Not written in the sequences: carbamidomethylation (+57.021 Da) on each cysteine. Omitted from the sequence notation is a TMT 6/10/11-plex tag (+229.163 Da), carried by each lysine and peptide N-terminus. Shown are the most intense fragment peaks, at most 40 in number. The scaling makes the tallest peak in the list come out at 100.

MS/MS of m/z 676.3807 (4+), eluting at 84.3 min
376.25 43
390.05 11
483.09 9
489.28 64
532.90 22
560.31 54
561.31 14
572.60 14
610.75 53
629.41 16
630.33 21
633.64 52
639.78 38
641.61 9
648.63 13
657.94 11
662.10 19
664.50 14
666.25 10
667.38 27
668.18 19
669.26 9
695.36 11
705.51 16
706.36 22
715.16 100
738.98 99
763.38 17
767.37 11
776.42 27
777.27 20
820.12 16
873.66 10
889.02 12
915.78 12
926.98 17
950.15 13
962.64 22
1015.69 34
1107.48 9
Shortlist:
1. VHAELADVLTEAVVDSILAIK plus a calcium ion in place of two protons (+37.947 Da), site not determined: good
From protein: T-complex protein 1 subunit zeta (CCT6A, P40227)
Residues: 160-180
Species: Homo sapiens
Measured neutral mass: 2701.494 Da
Fragment annotation:
mz,ion
376.25,y1 +K
489.28,y2 +I
560.31,y3 +A
873.66,y6 +SIL
629.41,y10++
763.38,y12++ +TE(+37.95)
820.12,y13++ +L
926.98,y15++ +DV
962.64,y16++ +A
666.25,b4
532.90,b8++
639.78,b10++ +LT
915.78,b15++
1015.69,b17++ +SI
1107.48,b19++ +LA
950.15,b16-H2O++
561.31,y3 isotope

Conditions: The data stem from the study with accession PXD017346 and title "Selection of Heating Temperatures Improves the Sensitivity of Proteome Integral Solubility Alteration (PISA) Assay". Sample: Homo sapiens. Sample conditions: material: cell line lysate. Digestion was done with trypsin. Acquired on Orbitrap Fusion with CID. Fragment masses are of low resolution, good to about 0.5 m/z.